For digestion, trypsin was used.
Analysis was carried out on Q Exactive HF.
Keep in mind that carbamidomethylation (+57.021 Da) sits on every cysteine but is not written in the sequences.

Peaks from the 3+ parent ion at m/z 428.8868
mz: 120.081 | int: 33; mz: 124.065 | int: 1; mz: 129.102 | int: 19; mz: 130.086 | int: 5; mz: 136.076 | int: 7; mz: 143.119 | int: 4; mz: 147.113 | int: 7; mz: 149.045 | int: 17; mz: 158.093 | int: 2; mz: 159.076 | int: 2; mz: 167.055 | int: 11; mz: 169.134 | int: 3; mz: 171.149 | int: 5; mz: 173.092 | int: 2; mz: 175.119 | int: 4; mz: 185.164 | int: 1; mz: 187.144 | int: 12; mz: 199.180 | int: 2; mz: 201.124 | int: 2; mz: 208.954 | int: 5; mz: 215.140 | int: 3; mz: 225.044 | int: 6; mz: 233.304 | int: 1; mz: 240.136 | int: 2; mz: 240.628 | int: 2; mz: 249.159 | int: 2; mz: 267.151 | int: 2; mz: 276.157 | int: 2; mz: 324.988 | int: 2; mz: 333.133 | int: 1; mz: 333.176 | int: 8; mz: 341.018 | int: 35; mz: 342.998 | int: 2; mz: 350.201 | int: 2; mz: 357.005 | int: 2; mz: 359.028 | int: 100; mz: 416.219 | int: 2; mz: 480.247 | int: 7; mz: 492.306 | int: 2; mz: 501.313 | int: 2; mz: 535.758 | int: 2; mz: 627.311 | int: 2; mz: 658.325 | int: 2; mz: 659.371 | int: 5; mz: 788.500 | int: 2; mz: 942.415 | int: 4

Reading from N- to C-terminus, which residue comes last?
Lysine, K.

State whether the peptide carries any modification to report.
Negative.

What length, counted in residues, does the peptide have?
Residues: 11.

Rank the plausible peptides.
TLKEGEFFGEK (0.99)

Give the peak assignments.
120.08 immonium F; 129.10 y1-H2O; 187.14 a2; 333.18 y3; 147.11 y1; 480.25 y4; 130.09 y1-NH3; 942.42 y8; 215.14 b2; 535.76 y9^2; 627.31 y5; 240.63 y4^2; 276.16 y2

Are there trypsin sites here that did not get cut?
Yes: after K3 (1 in all).

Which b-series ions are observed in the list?
b2.

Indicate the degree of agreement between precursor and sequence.
The mass error is -0.9 ppm, as the calculated m/z is 428.8872.